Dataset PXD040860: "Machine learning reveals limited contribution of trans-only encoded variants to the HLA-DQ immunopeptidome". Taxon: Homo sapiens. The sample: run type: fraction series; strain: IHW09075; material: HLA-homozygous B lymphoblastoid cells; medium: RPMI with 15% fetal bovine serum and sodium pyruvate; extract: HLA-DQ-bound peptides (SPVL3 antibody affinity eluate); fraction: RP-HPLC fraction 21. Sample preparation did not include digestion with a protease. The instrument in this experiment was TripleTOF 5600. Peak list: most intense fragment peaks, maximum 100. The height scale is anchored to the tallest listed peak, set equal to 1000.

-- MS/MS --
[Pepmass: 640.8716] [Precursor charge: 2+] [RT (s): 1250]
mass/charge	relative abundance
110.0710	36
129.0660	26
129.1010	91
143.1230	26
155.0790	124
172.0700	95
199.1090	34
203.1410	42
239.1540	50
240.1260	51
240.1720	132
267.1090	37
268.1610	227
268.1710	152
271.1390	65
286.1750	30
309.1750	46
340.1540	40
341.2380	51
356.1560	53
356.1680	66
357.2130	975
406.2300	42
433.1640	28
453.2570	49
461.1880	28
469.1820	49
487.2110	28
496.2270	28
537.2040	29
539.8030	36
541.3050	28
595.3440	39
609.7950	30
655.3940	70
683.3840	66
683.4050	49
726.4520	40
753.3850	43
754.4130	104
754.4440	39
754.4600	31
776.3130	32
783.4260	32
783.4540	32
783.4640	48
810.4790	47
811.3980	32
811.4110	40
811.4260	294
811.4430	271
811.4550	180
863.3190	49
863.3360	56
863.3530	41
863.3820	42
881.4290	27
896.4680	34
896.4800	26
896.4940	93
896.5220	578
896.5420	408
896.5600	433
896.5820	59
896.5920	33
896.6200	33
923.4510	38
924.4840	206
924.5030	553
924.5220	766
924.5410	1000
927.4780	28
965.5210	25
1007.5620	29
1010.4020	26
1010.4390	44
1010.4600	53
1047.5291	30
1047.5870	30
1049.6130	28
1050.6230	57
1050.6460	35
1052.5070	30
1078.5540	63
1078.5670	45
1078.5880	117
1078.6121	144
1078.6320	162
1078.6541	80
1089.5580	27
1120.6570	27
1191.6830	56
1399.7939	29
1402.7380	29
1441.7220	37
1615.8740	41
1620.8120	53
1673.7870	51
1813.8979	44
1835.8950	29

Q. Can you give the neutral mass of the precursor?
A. (m/z − 1.00728) × 2 = 1279.729 Da.

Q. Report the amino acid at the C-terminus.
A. Alanine, symbol A.

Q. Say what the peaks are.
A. 203.1410 [y2 +LA], 357.2130 [y4 +PG], 811.4550 [y10], 341.2380 [b3 +ALR], 541.3050 [b5 +EA], 683.3840 [b7 +AA], 754.4130 [b8 +A], 811.4430 [b9 +G], 406.2300 [b9 2+], 924.5220 [b10 +L], 1078.6121 [b12 +PG], 539.8030 [b12 2+], 1191.6830 [b13 +L], 453.2570 [b4-NH3], 655.3940 [a7], 783.4540 [a9], 896.5220 [a10], 268.1610 [int(GLP)]

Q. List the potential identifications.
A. ALREAAAAGLPGLA
Match probability: 0.99
Looks chimeric with: GNVFSCSVMHEA, charge 2, m/z 640.78; its peaks: 172.0700 [b2], 271.1390 [b3], 356.1560 [y3], 776.3130 [y7], 863.3360 [y8], 1010.4020 [y9]